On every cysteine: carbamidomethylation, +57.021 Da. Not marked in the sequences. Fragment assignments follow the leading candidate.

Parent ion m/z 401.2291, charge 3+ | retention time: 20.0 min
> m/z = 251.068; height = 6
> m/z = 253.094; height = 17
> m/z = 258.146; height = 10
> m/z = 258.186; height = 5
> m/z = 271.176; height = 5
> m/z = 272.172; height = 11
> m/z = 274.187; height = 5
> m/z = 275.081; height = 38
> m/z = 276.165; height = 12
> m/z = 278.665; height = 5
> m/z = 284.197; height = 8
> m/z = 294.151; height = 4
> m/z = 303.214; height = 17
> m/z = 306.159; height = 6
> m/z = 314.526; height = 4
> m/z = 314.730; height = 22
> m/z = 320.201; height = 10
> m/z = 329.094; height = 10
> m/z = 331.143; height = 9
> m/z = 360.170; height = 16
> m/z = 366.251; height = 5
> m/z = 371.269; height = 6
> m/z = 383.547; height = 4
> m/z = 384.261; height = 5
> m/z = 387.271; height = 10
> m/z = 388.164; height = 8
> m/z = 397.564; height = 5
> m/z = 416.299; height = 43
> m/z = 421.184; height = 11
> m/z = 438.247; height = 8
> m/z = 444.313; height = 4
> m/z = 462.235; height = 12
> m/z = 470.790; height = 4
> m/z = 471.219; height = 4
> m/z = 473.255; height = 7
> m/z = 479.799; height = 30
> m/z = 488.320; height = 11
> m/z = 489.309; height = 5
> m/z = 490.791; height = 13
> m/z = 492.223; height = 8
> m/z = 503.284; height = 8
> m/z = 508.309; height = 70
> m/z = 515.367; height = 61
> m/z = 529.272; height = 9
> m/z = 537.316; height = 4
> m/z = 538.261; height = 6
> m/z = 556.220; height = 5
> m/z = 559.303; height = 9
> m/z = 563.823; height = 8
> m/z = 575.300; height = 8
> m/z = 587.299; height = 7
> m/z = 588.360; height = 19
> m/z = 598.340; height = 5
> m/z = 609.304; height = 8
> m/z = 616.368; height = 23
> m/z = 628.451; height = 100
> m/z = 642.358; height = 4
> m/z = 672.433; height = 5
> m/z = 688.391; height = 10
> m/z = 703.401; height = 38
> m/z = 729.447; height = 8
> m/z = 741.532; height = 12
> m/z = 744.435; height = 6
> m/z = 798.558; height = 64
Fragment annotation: 303.214 [y2], 416.299 [y3], 515.367 [y4], 258.186 [y4++], 628.451 [y5], 314.730 [y5++], 741.532 [y6], 371.269 [y6++], 798.558 [y7], 479.799 [y8++], 320.201 [y8+++], 508.309 [y9++], 563.823 [y10-H2O++], 556.220 [b6-H2O], 275.081 [internal GCG], 284.197 [internal GIL], 331.143 [internal CGI], 388.164 [internal GCGI]
Ranking:
#1 GEGCGILVLKR (firm, 99%)
Formula: C51H92N16O15S
Calculated mass: 1200.6649 Da
Error: +0.5 ppm
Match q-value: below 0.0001
Protein: Polyketide synthase type I (MXAN_4526, Q1D3S9)
Position in protein: 273-283
Protein's organism: Myxococcus xanthus
Neutral mass: 1200.665 Da

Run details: The sample was prepared from Myxococcus xanthus DK 1622. Experimental condition: strain: DK1622 background; material: cells. Digestion of the proteins employed trypsin. Fragmentation by HCD; spectra measured on Orbitrap Exploris 480.